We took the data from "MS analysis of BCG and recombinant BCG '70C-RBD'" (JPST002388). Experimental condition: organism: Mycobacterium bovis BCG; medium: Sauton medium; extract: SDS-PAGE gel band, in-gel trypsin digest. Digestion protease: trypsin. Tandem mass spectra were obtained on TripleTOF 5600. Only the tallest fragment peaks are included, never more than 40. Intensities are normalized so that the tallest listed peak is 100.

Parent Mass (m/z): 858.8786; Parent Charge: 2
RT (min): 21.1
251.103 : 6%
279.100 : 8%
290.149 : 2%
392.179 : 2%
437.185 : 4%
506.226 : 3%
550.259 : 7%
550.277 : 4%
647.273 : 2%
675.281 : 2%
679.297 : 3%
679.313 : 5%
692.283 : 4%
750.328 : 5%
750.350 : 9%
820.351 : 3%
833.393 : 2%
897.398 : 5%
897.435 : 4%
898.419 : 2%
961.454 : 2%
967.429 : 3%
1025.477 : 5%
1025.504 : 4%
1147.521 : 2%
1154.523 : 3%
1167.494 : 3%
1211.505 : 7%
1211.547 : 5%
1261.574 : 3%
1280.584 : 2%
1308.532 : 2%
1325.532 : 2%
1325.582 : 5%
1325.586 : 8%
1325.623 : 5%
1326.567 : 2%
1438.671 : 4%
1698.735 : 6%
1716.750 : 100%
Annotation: 290.15: y2, 437.19: y3, 550.26: y4, 679.31: y5, 750.35: y6, 897.44: y7, 1025.48: y8, 1154.52: y9, 1211.55: y10, 1325.58: y11, 1438.67: y12, 279.10: b2, 392.18: b3, 506.23: b4, 692.28: b6, 820.35: b7, 967.43: b8, 1167.49: b10, 1280.58: b11, 251.10: a2
Best candidate: DYINGEQFAELM[Oxidation]DR
Assignment confidence: 0.99
Modified residues: oxidation on M12 | Elemental formula: C73H109N19O27S | Matched intensity: 34% | Backbone bonds with an ion: 11 of 13 | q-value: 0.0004 | Order not fixed by the main ion series: D1-Y2, D13-R14